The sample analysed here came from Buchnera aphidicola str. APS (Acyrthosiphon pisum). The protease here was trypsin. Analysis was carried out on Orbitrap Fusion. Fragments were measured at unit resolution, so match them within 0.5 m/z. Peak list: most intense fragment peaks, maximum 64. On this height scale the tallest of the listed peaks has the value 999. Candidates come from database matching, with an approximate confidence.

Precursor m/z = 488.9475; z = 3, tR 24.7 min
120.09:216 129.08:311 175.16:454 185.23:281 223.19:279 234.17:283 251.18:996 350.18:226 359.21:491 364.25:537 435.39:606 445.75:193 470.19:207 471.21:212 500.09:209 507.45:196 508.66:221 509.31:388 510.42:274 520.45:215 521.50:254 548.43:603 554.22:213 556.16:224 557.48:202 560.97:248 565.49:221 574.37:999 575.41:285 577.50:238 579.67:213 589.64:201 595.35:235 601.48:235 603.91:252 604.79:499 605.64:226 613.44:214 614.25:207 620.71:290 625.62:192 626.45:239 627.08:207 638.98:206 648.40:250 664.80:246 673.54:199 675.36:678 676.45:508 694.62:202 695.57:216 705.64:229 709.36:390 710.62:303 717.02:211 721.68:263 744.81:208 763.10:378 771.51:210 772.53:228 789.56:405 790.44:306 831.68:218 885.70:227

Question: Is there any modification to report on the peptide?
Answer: No, none.

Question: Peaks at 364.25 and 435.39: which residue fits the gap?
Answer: The difference is 71.14, which corresponds to alanine (A), residue mass 71.04.

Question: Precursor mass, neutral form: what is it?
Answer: The neutral mass is 1463.821 Da, from (m/z − 1.00728) × 3.

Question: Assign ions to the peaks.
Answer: 175.16 = y1 +R, 359.21 = y3 +AI, 574.37 = y5 +SQ, 675.36 = y6 +T, 789.56 = y7 +N, 251.18 = b2 +LH, 364.25 = b3 +I, 435.39 = b4 +A, 548.43 = b5 +L, 589.64 = b11++, 223.19 = a2, 575.41 = y5 13C

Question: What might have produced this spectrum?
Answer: LHIALQNTSQAIR
Estimated confidence: 0.99

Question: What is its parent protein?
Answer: Flagellar motor switch protein FliG (fliG, P57176), residues 259 to 271.

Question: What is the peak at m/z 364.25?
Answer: m/z 364.25 is identified as b3, representing the first 3 residues (LHI), charge 1+.

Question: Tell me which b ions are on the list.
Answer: b2, b3, b4, b5 and b11.